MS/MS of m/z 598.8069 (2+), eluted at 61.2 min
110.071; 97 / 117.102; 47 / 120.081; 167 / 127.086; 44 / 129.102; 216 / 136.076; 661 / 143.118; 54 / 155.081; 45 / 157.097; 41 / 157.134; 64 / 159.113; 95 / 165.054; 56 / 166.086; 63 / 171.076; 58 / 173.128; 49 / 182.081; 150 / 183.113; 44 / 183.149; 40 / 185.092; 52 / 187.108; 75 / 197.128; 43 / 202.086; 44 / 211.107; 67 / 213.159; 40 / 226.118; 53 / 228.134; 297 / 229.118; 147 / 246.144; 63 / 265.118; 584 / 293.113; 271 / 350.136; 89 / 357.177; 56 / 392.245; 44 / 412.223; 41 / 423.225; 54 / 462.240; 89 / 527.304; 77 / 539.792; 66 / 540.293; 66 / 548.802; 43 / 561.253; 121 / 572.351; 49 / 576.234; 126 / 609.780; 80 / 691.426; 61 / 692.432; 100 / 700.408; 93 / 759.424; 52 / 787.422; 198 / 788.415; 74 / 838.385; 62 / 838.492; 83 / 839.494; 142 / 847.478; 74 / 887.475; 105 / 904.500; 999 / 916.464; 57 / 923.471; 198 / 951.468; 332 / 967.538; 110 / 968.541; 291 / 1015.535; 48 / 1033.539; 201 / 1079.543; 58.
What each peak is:
ion	m/z
y8	904.500
imm(Y)	136.076
a2	265.118
b8	951.468
y2-H2O	228.134
b2	293.113
y9	1033.539
a8	923.471
imm(F)	120.081
y2-NH3	229.118
y8-NH3	887.475
y6	700.408
b3	350.136
y7	847.478
y2	246.144
b7	838.385
y5	572.351
y9-H2O	1015.535
Matches:
1. YEGFQRGIQV, 0.99
PTMs: none; Molecular formula: C54H81N15O16; Share of listed intensity explained: 55%; Bond coverage: 7 of 9; Protein match: Long-chain-fatty-acid--CoA ligase 1 (ACSL1, P33121)

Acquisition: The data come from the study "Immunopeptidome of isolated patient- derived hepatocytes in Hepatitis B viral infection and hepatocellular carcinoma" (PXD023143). The sample was obtained from Homo sapiens. Enzyme field: none; sample not digested. Spectra from Orbitrap Fusion Lumos, fragmentation method HCD.